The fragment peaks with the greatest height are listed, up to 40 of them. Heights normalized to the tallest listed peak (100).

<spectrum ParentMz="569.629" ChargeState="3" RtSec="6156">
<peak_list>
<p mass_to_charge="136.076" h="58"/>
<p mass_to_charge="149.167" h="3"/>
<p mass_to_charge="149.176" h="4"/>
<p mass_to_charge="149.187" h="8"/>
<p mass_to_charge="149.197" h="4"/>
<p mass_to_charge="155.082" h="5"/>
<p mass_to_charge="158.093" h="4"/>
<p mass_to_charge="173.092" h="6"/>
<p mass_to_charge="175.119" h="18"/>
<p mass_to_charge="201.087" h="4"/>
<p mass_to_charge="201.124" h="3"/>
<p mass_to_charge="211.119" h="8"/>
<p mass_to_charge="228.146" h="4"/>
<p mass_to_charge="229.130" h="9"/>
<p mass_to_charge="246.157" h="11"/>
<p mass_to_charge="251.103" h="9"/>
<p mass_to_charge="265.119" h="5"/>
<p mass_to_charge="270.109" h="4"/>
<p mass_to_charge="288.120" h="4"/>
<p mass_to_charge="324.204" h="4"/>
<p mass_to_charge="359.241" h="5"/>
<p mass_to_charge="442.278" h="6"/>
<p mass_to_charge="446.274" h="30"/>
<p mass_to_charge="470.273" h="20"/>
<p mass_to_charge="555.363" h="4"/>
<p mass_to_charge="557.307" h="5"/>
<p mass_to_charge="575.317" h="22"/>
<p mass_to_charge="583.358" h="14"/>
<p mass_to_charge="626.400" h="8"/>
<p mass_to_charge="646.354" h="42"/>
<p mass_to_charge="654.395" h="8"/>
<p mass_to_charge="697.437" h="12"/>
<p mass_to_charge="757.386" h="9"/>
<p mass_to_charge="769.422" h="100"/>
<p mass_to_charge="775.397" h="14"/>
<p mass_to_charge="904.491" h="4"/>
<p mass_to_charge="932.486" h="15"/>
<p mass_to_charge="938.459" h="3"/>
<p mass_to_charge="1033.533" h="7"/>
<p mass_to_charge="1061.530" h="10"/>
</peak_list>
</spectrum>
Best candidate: ARLELADYEAESLAR
Estimated probability: 0.99
Formula: C73H119N21O26 | Share of listed intensity explained: 90% | Cleavages seen: 12 of 14 | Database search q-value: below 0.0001 | Protein's organism: Mus musculus
Marked peaks: 136.08 [imm. Y]; 158.09 [y1-NH3]; 173.09 [int EA-CO]; 175.12 [y1]; 201.09 [int EA]; 201.12 [int SL]; 211.12 [b2-NH3]; 228.15 [b2]; 229.13 [y2-NH3]; 246.16 [y2]; 270.11 [int AES-H2O]; 288.12 [int AES]; 324.20 [b3-NH3]; 359.24 [y3]; 442.28 [a4]; 446.27 [y4]; 470.27 [b4]; 555.36 [a5]; 557.31 [y5-H2O]; 575.32 [y5]; 583.36 [b5]; 626.40 [a6]; 646.35 [y6]; 654.40 [b6]; 757.39 [y7-H2O]; 769.42 [b7]; 775.40 [y7]; 904.49 [a8]; 932.49 [b8]; 938.46 [y8]; 1033.53 [a9]; 1061.53 [b9]

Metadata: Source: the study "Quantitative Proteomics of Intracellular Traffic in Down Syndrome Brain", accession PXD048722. The sample analysed here came from Mus musculus. Conditions of this sample: strain: Ts65Dn x B6C3F1 offspring; material: cerebral cortex synaptic fraction; extract: Triton-insoluble synaptic fraction. The digesting enzyme was trypsin. Instrument for these spectra: Orbitrap Fusion.